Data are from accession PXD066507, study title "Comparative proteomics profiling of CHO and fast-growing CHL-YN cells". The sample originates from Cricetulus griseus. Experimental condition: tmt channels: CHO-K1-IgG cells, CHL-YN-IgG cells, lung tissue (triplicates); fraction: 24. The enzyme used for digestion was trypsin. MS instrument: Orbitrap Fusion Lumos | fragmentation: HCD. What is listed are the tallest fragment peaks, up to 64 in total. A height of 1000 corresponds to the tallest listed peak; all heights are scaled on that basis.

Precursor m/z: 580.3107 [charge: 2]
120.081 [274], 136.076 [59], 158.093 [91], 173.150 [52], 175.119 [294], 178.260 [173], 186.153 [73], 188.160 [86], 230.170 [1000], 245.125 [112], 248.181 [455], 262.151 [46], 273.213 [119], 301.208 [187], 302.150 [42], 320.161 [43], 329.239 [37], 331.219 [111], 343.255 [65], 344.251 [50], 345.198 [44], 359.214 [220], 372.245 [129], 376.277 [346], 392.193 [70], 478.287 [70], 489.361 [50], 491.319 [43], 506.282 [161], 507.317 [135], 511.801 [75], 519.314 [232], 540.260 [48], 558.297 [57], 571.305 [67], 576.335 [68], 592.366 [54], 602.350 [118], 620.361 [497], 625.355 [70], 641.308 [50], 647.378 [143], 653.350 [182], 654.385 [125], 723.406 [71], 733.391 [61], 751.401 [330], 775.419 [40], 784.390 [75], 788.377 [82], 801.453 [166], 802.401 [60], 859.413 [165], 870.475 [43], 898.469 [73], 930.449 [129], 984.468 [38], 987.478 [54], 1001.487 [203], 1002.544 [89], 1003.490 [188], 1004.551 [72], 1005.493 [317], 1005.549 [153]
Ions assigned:
120.081,imm F
158.093,y1-NH3
175.119,y1
230.170,tag ion
245.125,y2-NH3
262.151,y2
273.213,a1
301.208,b1
302.150,AFT-H2O internal
320.161,AFT internal
344.251,a2
372.245,b2
392.193,y3-NH3
491.319,a3
519.314,b3
540.260,y4
571.305,precursor-H2O++
592.366,a4
602.350,b4-H2O
620.361,b4
641.308,y5
723.406,a5
733.391,b5-H2O
751.401,b5
788.377,y6
859.413,y7
870.475,a6
898.469,b6
Interpretation: [+229.1629]-AAFTMFSR
Confidence: confident, 99%
Competing matches: none in contention
Modifications: a TMT 6/10/11-plex tag on the N-terminus; Explained intensity: 50%; Cleavages seen: 7 of 7; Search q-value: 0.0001; Precursor neutral mass: 1158.607 Da